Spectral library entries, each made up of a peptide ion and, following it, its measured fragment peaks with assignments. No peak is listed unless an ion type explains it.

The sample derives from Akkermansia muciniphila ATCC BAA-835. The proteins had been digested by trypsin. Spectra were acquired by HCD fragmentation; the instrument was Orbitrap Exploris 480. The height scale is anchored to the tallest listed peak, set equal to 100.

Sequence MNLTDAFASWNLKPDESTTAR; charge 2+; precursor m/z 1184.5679
876.406	100 [y8]
1004.501	30 [y9]
1176.064	21 [prec-NH3++]
1231.631	20 [y11]
664.326	19 [y6]
1504.737	18 [y13]
175.119	17 [y1]
1575.778	14 [y14]
897.448	13 [y16++]
246.091	13 [b2]
1117.581	12 [y10]
535.284	11 [y5]
1417.708	11 [y12]
187.144	10 [int(LT-CO)]
646.290	9 [b6]
1175.574	9 [prec-H2O++]
359.175	7 [b3]
793.351	7 [b7]
864.393	7 [b8]
862.430	6 [y15++ isotope]
215.139	6 [int(LT)]
1364.639	6 [b12]
575.251	6 [b5]
776.332	5 [b7-NH3]
788.396	5 [y14++]
1062.033	5 [y19++]
401.204	5 [int(LTDA)]
1722.872	5 [y15]
847.368	4 [b8-NH3]
460.222	4 [b4]
1214.605	4 [y11-NH3]
752.879	4 [y13++]
629.259	4 [b6-NH3]
628.277	4 [b6-H2O]
954.968	4 [y17++]
557.238	4 [b5-H2O]
951.428	3 [b9]
779.352	3 [y7]
933.410	3 [b9-H2O]
861.924	3 [y15++]
Confidence: very high, 99%

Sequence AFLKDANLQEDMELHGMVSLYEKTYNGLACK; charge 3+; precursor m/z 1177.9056
129.102	100 [y1-H2O]
219.113	75 [b2]
1172.241	54 [prec-NH3+++]
575.321	44 [b5]
957.968	44 [y17++ isotope]
1330.621	41 [y23++ isotope]
191.118	41 [a2]
242.186	38 [int(LK)]
869.421	35 [y8]
1289.623	34 [y11]
110.071	34 [H immonium]
646.361	33 [b6]
1489.724	30 [y13]
332.198	28 [b3]
957.470	27 [y17++]
321.159	26 [y3]
873.483	25 [b8]
997.503	24 [y9]
889.443	24 [y16++ isotope]
491.263	20 [y5]
1014.012	20 [y18++]
760.398	20 [b7]
1126.558	20 [y10]
906.927	19 [b16++]
1536.714	19 [y27++]
878.931	18 [b15++ isotope]
605.307	18 [y6]
768.371	18 [y7]
888.940	17 [y16++]
120.081	16 [F immonium]
1135.553	16 [y20-NH3++]
1021.992	16 [b18++]
1113.545	16 [b10-NH3]
1056.513	15 [b19-H2O++]
878.428	14 [b15++]
1330.120	14 [y23++]
Confidence: very high, 99%

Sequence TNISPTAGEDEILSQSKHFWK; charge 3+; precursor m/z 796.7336
216.098	100 [b2]
986.993	75 [y17++]
1030.511	48 [y18++]
329.182	21 [b3]
1047.538	19 [y8]
129.102	13 [y1-H2O]
1160.616	13 [y9]
416.214	13 [b4]
887.944	12 [y15++]
978.487	12 [y17-NH3++]
1087.055	12 [y19++]
399.186	12 [b4-NH3]
617.319	11 [y4]
333.192	11 [y2]
938.468	11 [y16++]
852.424	11 [y14++]
480.262	9 [y3]
201.123	9 [int(IS)]
977.987	9 [y17-H2O++]
129.066	8 [int(AG)]
832.445	8 [y6]
1021.508	7 [y18-H2O++]
943.470	7 [y7-NH3]
110.071	6 [H immonium]
188.103	6 [a2]
199.071	6 [b2-NH3]
398.204	5 [b4-H2O]
1273.710	5 [y10]
571.233	5 [int(PTAGED)]
960.500	5 [y7]
147.113	5 [y1]
1402.759	4 [y11]
Confidence: very high, 99%

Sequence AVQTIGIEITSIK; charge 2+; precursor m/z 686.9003
860.510	100 [y8]
1074.641	42 [y10]
973.593	31 [y9]
143.118	29 [a2]
382.208	29 [b4-H2O]
592.848	28 [y11-H2O++]
690.403	25 [y6]
101.071	24 [Q immonium]
171.113	19 [b2]
400.219	18 [b4]
129.102	17 [y1-H2O]
299.171	17 [b3]
448.277	16 [y4]
212.103	13 [int(QT-H2O)]
803.488	13 [y7]
495.293	13 [b5-H2O]
1202.698	10 [y11]
230.114	9 [int(QT)]
347.229	9 [y3]
147.113	8 [y1]
383.196	8 [b4-NH3]
228.134	4 [int(VQ)]
215.138	4 [int(TI)]
Confidence: high, 90%